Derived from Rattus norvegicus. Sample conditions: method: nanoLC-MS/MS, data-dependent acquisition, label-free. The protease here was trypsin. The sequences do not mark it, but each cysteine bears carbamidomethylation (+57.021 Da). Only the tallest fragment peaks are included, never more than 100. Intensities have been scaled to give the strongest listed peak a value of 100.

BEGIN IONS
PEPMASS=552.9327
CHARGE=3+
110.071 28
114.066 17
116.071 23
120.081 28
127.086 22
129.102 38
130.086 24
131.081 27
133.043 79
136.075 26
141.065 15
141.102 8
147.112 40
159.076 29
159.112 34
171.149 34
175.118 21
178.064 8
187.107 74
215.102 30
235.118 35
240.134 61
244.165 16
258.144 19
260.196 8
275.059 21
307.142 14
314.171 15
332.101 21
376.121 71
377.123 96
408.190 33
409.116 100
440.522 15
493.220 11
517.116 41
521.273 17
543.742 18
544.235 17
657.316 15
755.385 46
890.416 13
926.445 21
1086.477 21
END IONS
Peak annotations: 147.11 is y(1)+ +K, 307.14 is y(2)+ +C, 408.19 is y(3)+ +T, 521.27 is y(4)+ +I, 755.39 is y(6)+ +PH, 926.45 is y(8)+ +GN, 1086.48 is y(9)+ +C, 543.74 is y(9)++, 159.08 is b(2)+ +AS, 258.14 is b(3)+ +V, 129.10 is y(1)-H2O+, 130.09 is y(1)-NH3+, 141.07 is b(2)-H2O+, 240.13 is b(3)-H2O+, 131.08 is a(2)+, 314.17 is int(VVD), 332.10 is int(CGN), 110.07 is H immonium, 133.04 is C(cam) immonium
Assignment: ASVVDVCGNPHITCK (near certain, 99%)
Mods: only the fixed ones | Chemical formula: C68H113N21O23S2 | Calculated monoisotopic mass: 1655.7760 Da | Mass error: +0.2 ppm | Bond coverage: 9 of 14 | Precursor neutral mass: 1655.776 Da